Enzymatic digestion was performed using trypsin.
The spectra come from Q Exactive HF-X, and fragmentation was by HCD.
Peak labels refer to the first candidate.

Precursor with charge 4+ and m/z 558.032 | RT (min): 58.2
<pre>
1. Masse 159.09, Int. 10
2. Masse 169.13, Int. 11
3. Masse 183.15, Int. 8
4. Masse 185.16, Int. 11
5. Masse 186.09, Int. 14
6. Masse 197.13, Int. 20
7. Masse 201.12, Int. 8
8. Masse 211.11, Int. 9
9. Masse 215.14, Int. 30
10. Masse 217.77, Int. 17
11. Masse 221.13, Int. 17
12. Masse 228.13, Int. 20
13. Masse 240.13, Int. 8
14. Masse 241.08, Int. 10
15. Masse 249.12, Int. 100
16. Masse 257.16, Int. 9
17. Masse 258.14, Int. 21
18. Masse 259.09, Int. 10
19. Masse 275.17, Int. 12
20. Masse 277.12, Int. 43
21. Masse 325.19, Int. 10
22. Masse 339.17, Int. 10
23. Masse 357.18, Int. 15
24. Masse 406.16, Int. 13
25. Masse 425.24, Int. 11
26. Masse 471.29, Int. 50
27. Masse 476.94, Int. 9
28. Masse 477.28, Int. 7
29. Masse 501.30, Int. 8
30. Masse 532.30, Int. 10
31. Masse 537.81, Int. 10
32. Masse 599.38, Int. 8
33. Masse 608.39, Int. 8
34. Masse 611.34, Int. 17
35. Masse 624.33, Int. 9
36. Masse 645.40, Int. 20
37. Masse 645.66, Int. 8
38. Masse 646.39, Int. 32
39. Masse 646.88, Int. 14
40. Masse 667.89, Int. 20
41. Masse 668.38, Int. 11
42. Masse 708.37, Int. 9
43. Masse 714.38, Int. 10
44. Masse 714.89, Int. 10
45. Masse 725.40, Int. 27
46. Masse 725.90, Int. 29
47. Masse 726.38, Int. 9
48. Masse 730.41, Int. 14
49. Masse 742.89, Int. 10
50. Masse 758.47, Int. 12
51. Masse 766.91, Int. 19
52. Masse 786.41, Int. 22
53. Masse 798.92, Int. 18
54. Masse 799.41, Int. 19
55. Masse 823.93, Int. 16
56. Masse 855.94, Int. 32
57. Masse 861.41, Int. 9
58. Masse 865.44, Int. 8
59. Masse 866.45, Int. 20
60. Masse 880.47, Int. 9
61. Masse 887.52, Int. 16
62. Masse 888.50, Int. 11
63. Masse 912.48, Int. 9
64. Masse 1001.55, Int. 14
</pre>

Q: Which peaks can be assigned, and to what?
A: {"249.12": "a2", "257.16": "y2-H2O", "258.14": "y2-NH3", "275.17": "y2", "277.12": "b2", "325.19": "internal PVQ", "339.17": "internal ELN-H2O", "357.18": "internal ELN", "406.16": "b3", "471.29": "y4", "537.81": "y9 2+", "599.38": "y5", "611.34": "y10 2+", "667.89": "y11 2+", "725.40": "y12 2+", "725.90": "y12 2+ isotope", "730.41": "y6", "766.91": "y13-CH4SO 2+", "798.92": "y13 2+", "823.93": "y14-CH4SO 2+", "855.94": "y14 2+", "912.48": "y15 2+"}

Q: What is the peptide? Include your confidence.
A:
#1 FEELNM(ox)DLFRSTMKPVQK, 0.99

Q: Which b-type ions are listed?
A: b2 and b3.

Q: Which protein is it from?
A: Endoplasmic reticulum chaperone BiP (Hspa5, P20029), residues 328 to 345.

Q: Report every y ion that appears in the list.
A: y2, y4, y5, y6, y9, y10, y11, y12, y13, y14 and y15.

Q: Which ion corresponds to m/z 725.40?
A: Ion y12 2+ is the peak at m/z 725.40: the last 12 residues (DLFRSTMKPVQK), charge 2+.